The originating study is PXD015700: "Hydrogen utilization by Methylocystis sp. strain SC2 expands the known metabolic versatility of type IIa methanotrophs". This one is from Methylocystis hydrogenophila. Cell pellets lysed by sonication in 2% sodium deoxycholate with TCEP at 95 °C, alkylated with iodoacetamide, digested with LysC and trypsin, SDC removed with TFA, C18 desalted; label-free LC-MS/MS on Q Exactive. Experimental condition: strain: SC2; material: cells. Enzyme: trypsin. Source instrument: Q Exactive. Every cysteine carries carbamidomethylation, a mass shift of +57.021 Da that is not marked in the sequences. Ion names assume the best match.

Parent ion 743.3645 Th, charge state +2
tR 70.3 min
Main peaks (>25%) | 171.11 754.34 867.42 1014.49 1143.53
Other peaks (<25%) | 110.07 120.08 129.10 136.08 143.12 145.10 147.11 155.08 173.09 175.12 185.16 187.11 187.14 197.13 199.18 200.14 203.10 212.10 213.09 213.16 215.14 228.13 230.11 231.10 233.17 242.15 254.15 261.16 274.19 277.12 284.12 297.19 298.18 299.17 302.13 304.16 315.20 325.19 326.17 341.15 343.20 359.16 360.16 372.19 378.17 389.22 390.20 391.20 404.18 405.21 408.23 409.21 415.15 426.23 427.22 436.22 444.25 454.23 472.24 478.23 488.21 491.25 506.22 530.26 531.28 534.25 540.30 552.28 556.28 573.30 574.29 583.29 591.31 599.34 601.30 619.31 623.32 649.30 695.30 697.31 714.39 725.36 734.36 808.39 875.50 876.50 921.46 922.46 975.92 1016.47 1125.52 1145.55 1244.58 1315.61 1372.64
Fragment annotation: y1 (175.12); y2 (304.16); y3 (405.21); y4 (534.25); y5 (697.31); y6 (754.34); y7 (867.42); y8 (1014.49); y9 (1143.53); y10 (1244.58); y11 (1315.61); y12 (1372.64); b2 (171.11); b3 (242.15); b4 (343.20); b5 (472.24); b6 (619.31); y9-H2O (1125.52); y11-H2O²⁺ (649.30); b4-H2O (325.19); b5-H2O (454.23); b6-H2O (601.30); b7-H2O (714.39); a2 (143.12); a4 (315.20); a5 (444.25); a6 (591.31); precursor-H2O²⁺ (734.36); internal AT-CO (145.10); internal AT-H2O (155.08); internal AT (173.09); internal TE-CO (203.10); internal GAT-H2O (212.10); internal TE-H2O (213.09); internal GAT (230.11); internal TE (231.10); internal FL-CO (233.17); internal FL (261.16); internal EF (277.12); internal ATE-H2O (284.12); internal ATE (302.13); internal GATE (359.16); internal TEF-H2O (360.16); internal EFL-H2O (372.19); internal TEF (378.17); internal EFL (390.20); internal TEFL (491.25); imm. F (120.08); imm. Y (136.08)
Possible peptides:
1. LGATEFLGYETER, almost certain, 99%
PTMs: none | Elemental formula: C66H100N16O23 | Intensity explained: 78% | Cleavages seen: 12 of 12 | Measured neutral mass: 1484.714 Da